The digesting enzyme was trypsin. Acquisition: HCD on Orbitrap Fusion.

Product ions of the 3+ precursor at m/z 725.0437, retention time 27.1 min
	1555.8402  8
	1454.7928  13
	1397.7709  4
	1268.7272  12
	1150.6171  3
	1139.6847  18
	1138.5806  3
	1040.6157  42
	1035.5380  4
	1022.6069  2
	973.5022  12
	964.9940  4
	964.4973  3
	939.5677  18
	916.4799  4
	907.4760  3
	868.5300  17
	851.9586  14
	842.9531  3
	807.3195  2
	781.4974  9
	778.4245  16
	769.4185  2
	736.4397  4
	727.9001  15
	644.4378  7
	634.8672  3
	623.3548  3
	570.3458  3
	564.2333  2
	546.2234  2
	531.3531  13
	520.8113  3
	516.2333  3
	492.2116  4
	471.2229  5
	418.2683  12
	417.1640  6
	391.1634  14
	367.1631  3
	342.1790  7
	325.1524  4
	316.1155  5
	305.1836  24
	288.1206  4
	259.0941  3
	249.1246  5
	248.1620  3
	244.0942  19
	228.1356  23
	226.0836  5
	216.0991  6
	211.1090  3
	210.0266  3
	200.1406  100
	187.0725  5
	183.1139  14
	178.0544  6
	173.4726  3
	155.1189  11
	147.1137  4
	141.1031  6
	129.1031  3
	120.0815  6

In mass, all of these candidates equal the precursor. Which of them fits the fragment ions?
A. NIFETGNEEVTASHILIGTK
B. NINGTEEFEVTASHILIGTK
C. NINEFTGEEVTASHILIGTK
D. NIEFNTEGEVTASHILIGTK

Answer: C, NINEFTGEEVTASHILIGTK. Matches among the b and y ions: 18 for A, 19 for B, 26 for C and 21 for D.

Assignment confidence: 99%
Peak labels:
120.0815 → imm. F
129.1031 → y1-H2O+
147.1137 → y1+
187.0725 → internal GE
200.1406 → a2+
211.1090 → b2-NH3+
216.0991 → internal NE-CO
226.0836 → internal NE-H2O
228.1356 → b2+
244.0942 → internal NE
248.1620 → y2+
249.1246 → internal FT
259.0941 → internal EE
288.1206 → internal TGE
305.1836 → y3+
316.1155 → internal GEE
325.1524 → b3-NH3+
342.1790 → b3+
391.1634 → internal NEF
417.1640 → internal TGEE
418.2683 → y4+
471.2229 → b4+
492.2116 → internal NEFT
520.8113 → y10++
531.3531 → y5+
570.3458 → y11++
634.8672 → y12++
644.4378 → y6+
727.9001 → y14++
769.4185 → y15-H2O++
778.4245 → y15++
781.4974 → y7+
842.9531 → y16-H2O++
851.9586 → y16++
868.5300 → y8+
907.4760 → y17-H2O++
916.4799 → y17++
939.5677 → y9+
964.4973 → y18-H2O++
964.9940 → y18-NH3++
973.5022 → y18++
1022.6069 → y10-H2O+
1040.6157 → y10+
1139.6847 → y11+
1268.7272 → y12+
1397.7709 → y13+
1454.7928 → y14+
1555.8402 → y15+